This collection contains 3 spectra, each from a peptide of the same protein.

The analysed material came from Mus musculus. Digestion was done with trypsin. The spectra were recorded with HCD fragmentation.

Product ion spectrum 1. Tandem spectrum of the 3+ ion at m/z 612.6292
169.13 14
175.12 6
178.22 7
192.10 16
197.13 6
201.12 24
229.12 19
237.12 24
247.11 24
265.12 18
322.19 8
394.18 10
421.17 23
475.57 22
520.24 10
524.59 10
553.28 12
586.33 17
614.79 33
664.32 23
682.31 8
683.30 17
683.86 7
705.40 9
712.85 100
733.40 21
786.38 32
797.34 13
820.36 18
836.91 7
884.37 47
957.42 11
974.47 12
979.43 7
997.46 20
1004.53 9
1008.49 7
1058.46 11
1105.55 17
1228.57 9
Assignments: 175.12 = y1 +R | 421.17 = y3 +PC[+45.9877] | 520.24 = y4 +V | 683.30 = y5 +Y | 820.36 = y6 +H | 957.42 = y7 +H | 1058.46 = y8 +T | 1228.57 = y10 +GL | 614.79 = y10 2+ | 664.32 = y11 2+ +V | 712.85 = y12 2+ +P | 475.57 = y12 3+ | 786.38 = y13 2+ +F | 524.59 = y13 3+ | 836.91 = y14 2+ +T | 265.12 = b2 +YT | 247.11 = b2-H2O | 394.18 = b3-H2O | 237.12 = a2 | 169.13 = PV-CO internal | 197.13 = PV internal
Best match: YTFPVGLTHHYVPC[+45.9877]R (firm)

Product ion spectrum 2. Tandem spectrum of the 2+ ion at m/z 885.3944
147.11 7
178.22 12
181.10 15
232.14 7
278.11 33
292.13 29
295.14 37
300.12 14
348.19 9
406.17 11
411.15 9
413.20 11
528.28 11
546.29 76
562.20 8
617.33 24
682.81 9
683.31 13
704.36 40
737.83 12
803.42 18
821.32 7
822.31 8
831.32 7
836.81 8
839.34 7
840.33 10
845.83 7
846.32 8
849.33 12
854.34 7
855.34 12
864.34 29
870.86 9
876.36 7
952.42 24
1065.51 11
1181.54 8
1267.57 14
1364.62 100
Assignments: 147.11 = y1 +K | 348.19 = y4 +GSG | 546.29 = y6 +PT | 617.33 = y7 +A | 704.36 = y8 +S | 803.42 = y9 +V | 952.42 = y10 +C[+45.9877] | 1065.51 = y11 +L | 1267.57 = y13 +SD | 1364.62 = y14 +P | 682.81 = y14 2+ | 278.11 = b3 +GGY | 406.17 = b4 +Q | 528.28 = y6-H2O | 737.83 = y15-H2O 2+ | 292.13 = YQ internal | 300.12 = PSD internal | 413.20 = PSDL internal | 562.20 = PSDLC[+45.9877] internal | 683.31 = y14 2+ isotope
Best match: GGYQPSDLC[+45.9877]VSAPTGSGK (firm)

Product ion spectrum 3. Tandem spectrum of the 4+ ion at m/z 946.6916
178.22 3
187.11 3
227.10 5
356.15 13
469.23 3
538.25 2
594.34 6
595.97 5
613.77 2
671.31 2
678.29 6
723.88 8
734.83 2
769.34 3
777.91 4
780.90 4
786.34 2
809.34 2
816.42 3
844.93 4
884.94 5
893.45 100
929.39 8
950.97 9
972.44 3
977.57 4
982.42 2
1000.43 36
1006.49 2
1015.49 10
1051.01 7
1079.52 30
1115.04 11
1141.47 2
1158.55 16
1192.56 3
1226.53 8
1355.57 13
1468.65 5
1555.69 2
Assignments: 594.34 = y6 | 977.57 = y9 +VQR | 723.88 = y13 2+ | 780.90 = y14 2+ +N | 816.42 = y15 2+ +A | 844.93 = y16 2+ +G | 893.45 = y17 2+ +P | 595.97 = y17 3+ | 950.97 = y18 2+ +D | 1015.49 = y19 2+ +E | 1051.01 = y20 2+ +A | 1079.52 = y21 2+ +G | 1115.04 = y22 2+ +A | 1158.55 = y23 2+ +S | 671.31 = b7 | 929.39 = b9 +EE | 1000.43 = b10 +A | 1226.53 = b12 +PE | 613.77 = b12 2+ | 1355.57 = b13 +E | 678.29 = b13 2+ | 1468.65 = b14 +L | 734.83 = b14 2+ | 1555.69 = b15 +S | 884.94 = y17-NH3 2+ | 1006.49 = y19-H2O 2+ | 982.42 = b10-H2O | 769.34 = b15-H2O 2+ | 187.11 = a2 | 972.44 = a10 | 227.10 = PE internal | 356.15 = PEE internal | 469.23 = PEEL internal
Best match: DVDAGRGEEAPEELSAGAEDPGANPQEDVQRPPAPGR (firm)

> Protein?
ATP-dependent RNA helicase DDX51 (Ddx51, Q6P9R1).

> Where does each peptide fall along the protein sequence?
DVDAGRGEEAPEELSAGAEDPGANPQEDVQRPPAPGR (97-133), GGYQPSDLCVSAPTGSGK (217-234), YTFPVGLTHHYVPCR (446-460).

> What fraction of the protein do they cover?
70 of its 639 residues (11%).